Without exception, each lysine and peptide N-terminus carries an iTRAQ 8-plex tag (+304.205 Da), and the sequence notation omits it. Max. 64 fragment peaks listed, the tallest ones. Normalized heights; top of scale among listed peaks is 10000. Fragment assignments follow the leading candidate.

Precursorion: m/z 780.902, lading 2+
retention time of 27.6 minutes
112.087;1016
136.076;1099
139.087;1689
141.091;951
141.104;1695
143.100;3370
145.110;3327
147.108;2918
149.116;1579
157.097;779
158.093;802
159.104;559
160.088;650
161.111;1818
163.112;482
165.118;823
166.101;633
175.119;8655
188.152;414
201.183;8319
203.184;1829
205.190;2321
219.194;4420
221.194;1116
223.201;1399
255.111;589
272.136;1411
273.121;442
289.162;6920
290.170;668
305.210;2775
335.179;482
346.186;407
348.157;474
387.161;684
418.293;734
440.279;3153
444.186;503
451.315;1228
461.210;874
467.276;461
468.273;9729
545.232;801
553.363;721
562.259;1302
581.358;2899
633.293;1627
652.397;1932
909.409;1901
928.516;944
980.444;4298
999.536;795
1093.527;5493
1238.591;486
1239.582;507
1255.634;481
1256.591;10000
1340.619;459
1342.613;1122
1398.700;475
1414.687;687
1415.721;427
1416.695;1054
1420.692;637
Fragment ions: 175.12 y1 +R; 461.21 y4 +GND; 562.26 y5 +T; 633.29 y6 +A; 909.41 y8 +EF; 980.44 y9 +A; 1093.53 y10 +L; 468.27 b1 +Y; 581.36 b2 +L; 652.40 b3 +A; 928.52 b5 +EF; 999.54 b6 +A; 158.09 y1-NH3; 272.14 y2-H2O; 273.12 y2-NH3; 387.16 y3-NH3; 444.19 y4-NH3; 545.23 y5-NH3; 440.28 a1; 553.36 a2; 348.16 int. AEF; 112.09 imm(R-NH3); 136.08 imm(Y)
Best candidate: YLAEFATGNDR [secure]
Modified residues: only the fixed ones | Elemental formula: C62[13C]7H105N18[15N]O22 | Calculated mass: 1559.7887 Da | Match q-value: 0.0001 | Protein match: 14-3-3 domain-containing protein (A0A3Q1GV71) | Species: Acanthochromis polyacanthus | Precursor neutral mass: 1559.789 Da | Order not fixed by the main ion series: E4-F5, G8-D10

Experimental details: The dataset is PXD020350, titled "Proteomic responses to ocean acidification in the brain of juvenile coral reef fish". Organism(s): Acanthochromis polyacanthus. Experimental condition: material: whole brain; time: juvenile, 5 weeks old; extract: protein, tryptic peptides, SCX fractionated; mixed channels: control and elevated CO2 (short-term, long-term, inter-generational) for sensitive and tolerant parental phenotypes. The proteins had been digested by trypsin. Instrument used: Q Exactive HF.